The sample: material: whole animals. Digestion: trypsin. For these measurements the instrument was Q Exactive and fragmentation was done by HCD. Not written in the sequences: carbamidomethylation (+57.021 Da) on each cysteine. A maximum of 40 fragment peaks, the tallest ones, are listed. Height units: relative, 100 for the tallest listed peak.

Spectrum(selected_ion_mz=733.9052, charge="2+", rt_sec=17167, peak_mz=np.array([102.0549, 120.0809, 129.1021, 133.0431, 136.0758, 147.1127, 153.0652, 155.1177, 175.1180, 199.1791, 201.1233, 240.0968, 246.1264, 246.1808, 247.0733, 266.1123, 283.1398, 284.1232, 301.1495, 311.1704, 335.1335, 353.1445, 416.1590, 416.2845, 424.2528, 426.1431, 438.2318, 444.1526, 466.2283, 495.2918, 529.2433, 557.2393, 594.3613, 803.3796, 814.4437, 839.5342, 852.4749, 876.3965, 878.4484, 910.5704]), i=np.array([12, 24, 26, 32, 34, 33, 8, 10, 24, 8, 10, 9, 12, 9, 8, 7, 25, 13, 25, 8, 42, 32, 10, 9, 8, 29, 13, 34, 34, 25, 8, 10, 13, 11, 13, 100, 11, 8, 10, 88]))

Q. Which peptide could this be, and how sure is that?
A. [-17.0265]-QATCIAPVNIAVVK (99%)

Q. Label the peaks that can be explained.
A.
m/z 129.10: y1-H2O
m/z 133.04: immonium C(cam)
m/z 147.11: y1
m/z 246.18: y2
m/z 266.11: b3-H2O
m/z 284.12: b3
m/z 311.17: internal PVN
m/z 416.16: a4
m/z 416.28: y4
m/z 424.25: internal PVNI
m/z 426.14: b4-H2O
m/z 444.15: b4
m/z 495.29: internal PVNIA
m/z 529.24: a5
m/z 557.24: b5
m/z 594.36: internal PVNIAV
m/z 839.53: y8
m/z 910.57: y9

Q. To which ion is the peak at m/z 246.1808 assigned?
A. The peak at m/z 246.1808 belongs to y2, i.e. the last 2 residues (VK), charge 1+.

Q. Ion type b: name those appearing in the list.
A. b3, b4 and b5.

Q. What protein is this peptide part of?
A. Diphosphomevalonate decarboxylase (TRIADDRAFT_55561, B3RV83, Trichoplax adhaerens), residues 6 to 19.